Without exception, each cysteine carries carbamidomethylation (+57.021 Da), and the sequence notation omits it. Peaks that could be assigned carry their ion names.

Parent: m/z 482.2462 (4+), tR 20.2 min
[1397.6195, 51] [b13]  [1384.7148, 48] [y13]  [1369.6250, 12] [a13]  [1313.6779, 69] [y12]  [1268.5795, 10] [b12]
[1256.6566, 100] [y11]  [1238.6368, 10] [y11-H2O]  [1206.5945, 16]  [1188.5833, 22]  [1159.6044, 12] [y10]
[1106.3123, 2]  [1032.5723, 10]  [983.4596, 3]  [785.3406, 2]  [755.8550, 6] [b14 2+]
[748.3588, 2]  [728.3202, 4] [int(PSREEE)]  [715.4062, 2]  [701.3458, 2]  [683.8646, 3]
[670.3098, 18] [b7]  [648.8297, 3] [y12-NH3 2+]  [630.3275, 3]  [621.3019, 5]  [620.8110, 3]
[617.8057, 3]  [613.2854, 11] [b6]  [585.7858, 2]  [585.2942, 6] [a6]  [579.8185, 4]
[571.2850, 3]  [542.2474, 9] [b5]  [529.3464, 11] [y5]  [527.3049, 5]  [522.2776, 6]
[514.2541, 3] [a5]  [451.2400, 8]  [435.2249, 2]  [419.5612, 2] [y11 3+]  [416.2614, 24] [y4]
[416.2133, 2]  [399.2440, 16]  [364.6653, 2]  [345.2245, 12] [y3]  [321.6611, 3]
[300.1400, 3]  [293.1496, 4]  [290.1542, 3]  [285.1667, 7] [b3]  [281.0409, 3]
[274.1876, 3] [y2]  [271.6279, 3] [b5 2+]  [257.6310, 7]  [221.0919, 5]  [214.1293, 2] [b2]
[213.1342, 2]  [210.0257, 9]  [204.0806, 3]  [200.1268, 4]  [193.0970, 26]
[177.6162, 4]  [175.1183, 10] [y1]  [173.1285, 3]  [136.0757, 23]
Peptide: GRAPCAGPSREEELAAVR (prob. 99%)
Calculated monoisotopic mass: 1924.9537 Da | Precursor mass error: +1.0 ppm | Cleavages seen: 12 of 17 | Observed mass: 1924.956 Da | Order not shown by the fragments: G1-R2, P4-C5, S9-E12

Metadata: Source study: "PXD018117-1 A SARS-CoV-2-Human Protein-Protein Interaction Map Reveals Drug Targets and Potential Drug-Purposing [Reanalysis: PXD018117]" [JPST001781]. Affinity-purification mass spectrometry was used to map physical interactions between 26 SARS-CoV-2 proteins, used as baits, and human host proteins in cultured human cells, to find druggable host factors. The proteins underwent trypsin digestion. Instrument used: Q Exactive Plus.